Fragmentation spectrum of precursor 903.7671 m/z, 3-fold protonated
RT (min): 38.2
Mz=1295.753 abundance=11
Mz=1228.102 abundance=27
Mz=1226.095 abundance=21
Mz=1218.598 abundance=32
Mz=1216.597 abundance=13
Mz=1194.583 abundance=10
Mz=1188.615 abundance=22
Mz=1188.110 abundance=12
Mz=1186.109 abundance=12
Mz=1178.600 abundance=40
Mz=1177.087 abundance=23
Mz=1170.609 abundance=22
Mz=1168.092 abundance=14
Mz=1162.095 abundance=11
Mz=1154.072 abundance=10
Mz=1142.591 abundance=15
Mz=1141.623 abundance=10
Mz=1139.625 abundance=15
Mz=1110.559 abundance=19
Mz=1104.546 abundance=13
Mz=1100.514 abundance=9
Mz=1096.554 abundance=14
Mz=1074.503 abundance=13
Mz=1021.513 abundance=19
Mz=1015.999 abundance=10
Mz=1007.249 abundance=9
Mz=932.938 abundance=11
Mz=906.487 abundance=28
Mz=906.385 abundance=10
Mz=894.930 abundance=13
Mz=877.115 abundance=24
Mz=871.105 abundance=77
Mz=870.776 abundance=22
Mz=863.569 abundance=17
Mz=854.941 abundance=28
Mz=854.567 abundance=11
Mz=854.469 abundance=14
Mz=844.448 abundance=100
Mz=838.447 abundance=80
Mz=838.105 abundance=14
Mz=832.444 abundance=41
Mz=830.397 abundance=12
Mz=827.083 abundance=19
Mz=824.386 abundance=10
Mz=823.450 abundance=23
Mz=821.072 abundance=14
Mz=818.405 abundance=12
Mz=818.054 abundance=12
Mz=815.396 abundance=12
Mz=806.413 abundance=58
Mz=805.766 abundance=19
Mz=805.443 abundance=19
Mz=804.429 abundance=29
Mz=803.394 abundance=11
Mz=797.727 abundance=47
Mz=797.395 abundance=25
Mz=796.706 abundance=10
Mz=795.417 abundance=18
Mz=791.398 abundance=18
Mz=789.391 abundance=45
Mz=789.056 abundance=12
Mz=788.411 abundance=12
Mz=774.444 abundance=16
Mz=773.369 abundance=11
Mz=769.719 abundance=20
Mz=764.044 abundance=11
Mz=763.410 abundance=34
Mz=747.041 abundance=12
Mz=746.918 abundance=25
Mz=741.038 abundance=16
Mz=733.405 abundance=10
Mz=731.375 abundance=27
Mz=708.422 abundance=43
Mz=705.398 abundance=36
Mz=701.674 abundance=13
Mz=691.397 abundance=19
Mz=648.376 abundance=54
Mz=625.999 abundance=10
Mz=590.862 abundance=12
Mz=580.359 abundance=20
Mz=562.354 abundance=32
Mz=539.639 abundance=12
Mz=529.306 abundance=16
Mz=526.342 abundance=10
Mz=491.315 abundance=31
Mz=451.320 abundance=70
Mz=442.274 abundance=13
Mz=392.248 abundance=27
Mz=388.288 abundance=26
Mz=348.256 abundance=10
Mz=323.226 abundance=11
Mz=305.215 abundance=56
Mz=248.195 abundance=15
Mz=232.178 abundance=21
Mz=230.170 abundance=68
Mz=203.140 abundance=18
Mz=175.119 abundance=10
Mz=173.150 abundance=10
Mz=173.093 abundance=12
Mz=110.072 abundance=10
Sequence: [TMTpro]-SVAGK[TMTpro]EDNT[Phospho]DT[Phospho]DQEK[TMTpro] (99%)
Modifications: a TMTpro tag on the N-terminus, a TMTpro tag on K5, phosphorylation on T9, phosphorylation on T11 and a TMTpro tag on K15
Precursor mass error: +1.1 ppm
Share of listed intensity explained: 29%
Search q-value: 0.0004
Protein's organism: Homo sapiens
Fragment annotation: y1 451.320, y2 580.359, y3 708.422, y4 823.450, b1 392.248, b2 491.315, b3 562.354, b5^2+ 526.342, b6^2+ 590.862, b7 1295.753, b7^2+ 648.376, b8^2+ 705.398, y3-NH3 691.397, y4-H2O 805.443, y5-H3PO4 906.487, y6-H3PO4 1021.513, b9-H3PO4^2+ 746.918, b10-H3PO4^2+ 804.429, b11-H3PO4^2+ 894.930, precursor-H3PO4^3+ 871.105, cleaved tag 305.215

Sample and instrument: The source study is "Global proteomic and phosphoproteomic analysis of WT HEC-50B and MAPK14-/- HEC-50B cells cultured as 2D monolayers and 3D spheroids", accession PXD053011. The origin of the sample is Homo sapiens. Sample details: strain: HEC-50B; material: cells; time: 12 days culture; extract: phosphopeptides (Fe-NTA enrichment); mixed conditions: wild type and MAPK14 knockout, 2D monolayer and 3D spheroid; fraction: 2. Proteins were cut into peptides with trypsin. Peptides were fragmented with HCD and the spectra were recorded on Orbitrap Exploris 480.